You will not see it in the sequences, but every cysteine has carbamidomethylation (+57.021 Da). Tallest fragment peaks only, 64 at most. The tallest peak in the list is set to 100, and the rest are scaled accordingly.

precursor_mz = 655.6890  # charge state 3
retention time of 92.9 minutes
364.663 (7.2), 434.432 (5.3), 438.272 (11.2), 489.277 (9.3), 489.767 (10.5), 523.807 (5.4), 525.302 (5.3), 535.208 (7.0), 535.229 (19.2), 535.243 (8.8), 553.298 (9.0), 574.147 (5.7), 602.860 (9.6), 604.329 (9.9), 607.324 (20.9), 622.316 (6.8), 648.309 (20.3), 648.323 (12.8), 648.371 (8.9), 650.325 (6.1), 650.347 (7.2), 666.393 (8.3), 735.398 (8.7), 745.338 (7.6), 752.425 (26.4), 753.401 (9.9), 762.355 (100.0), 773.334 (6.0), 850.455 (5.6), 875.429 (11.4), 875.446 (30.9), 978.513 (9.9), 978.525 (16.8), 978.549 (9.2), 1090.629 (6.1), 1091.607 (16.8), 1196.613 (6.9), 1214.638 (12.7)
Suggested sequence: VGPALNLSPQLINLMNDR, probability 90%
Formula: C85H145N25O26S | Precursor error: -3.1 ppm | Intensity explained: 53% | Bonds covered: 6 of 17 | From protein: Uncharacterized protein (A0A6M4B741) | Measured neutral mass: 1964.045 Da | Order not fixed by the main ion series: V1-L5, N6-S8, P9-L11, M15-R18
Identified fragments:
364.663 (7.2) <n/a>, 434.432 (5.3) <n/a>, 438.272 (11.2) <b5>, 489.277 (9.3) <n/a>, 489.767 (10.5) <n/a>, 523.807 (5.4) <n/a>, 525.302 (5.3) <n/a>, 535.208 (7.0) <n/a>, 535.229 (19.2) <y4>, 535.243 (8.8) <n/a>, 553.298 (9.0) <n/a>, 574.147 (5.7) <n/a>, 602.860 (9.6) <n/a>, 604.329 (9.9) <n/a>, 607.324 (20.9) <y10²⁺>, 622.316 (6.8) <n/a>, 648.309 (20.3) <y5>, 648.323 (12.8) <n/a>, 648.371 (8.9) <b7-NH3>, 650.325 (6.1) <n/a>, 650.347 (7.2) <n/a>, 666.393 (8.3) <n/a>, 735.398 (8.7) <b8-NH3>, 745.338 (7.6) <y6-NH3>, 752.425 (26.4) <b8>, 753.401 (9.9) <n/a>, 762.355 (100.0) <y6>, 773.334 (6.0) <n/a>, 850.455 (5.6) <n/a>, 875.429 (11.4) <n/a>, 875.446 (30.9) <y7>, 978.513 (9.9) <n/a>, 978.525 (16.8) <n/a>, 978.549 (9.2) <n/a>, 1090.629 (6.1) <b11>, 1091.607 (16.8) <n/a>, 1196.613 (6.9) <y10-NH3>, 1214.638 (12.7) <n/a>

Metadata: Enzymatic digestion was performed using trypsin. The mass spectrometer used for acquisition was timsTOF HT.